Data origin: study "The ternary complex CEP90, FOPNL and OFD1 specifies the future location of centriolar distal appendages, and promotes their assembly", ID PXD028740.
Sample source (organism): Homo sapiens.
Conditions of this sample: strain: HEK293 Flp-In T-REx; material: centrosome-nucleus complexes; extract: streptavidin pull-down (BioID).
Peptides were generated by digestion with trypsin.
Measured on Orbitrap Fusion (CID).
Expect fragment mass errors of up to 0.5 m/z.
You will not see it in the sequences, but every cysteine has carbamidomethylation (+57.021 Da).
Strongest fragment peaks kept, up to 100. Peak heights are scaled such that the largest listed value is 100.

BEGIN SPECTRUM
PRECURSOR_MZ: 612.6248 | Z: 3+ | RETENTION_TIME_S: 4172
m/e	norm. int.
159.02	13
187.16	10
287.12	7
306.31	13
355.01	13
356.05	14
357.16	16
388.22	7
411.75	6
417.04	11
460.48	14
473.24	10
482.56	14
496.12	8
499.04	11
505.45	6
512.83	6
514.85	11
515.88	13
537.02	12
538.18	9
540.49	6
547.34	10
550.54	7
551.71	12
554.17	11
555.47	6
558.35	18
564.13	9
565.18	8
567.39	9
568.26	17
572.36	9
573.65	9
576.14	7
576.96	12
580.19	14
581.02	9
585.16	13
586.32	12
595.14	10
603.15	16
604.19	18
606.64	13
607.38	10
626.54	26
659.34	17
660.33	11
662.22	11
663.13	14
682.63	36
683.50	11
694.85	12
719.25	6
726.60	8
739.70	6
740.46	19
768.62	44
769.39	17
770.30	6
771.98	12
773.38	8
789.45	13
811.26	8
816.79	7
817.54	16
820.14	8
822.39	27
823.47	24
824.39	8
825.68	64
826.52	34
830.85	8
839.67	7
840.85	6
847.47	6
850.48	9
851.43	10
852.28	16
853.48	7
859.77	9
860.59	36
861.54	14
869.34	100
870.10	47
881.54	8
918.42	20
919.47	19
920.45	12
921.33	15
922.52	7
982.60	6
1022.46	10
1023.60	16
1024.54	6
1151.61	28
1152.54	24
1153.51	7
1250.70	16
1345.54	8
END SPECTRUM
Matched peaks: y(2) +MR = 306.31, y(4) +HD = 558.35, y(5) +T = 659.34, y(6) +Y = 822.39, y(8) +TV = 1022.46, y(9) +E = 1151.61, y(10) +V = 1250.70, y(11)²⁺ +L = 682.63, y(13)²⁺ +GD = 768.62, y(13)³⁺ = 512.83, y(14)²⁺ +N = 825.68, y(15)²⁺ +S = 869.34, b(2) +VS = 187.16, b(5) +NGD = 473.24, b(10)-H2O²⁺ = 499.04, y(9) isotope = 1152.54
Putative peptide: VSNGDLVETVYTHDMR [confident, 99%]
PTMs: none
Molecular formula: C77H122N22O28S
Calculated mass: 1834.8520 Da
Share of listed intensity explained: 30%
Cleavages seen: 11 of 15
Protein match: Transcription initiation factor TFIID subunit 2 (TAF2, Q6P1X5)
Location: 215-230
Protein's organism: Homo sapiens
Observed mass: 1834.853 Da
Cleavage: one end was not made by the enzyme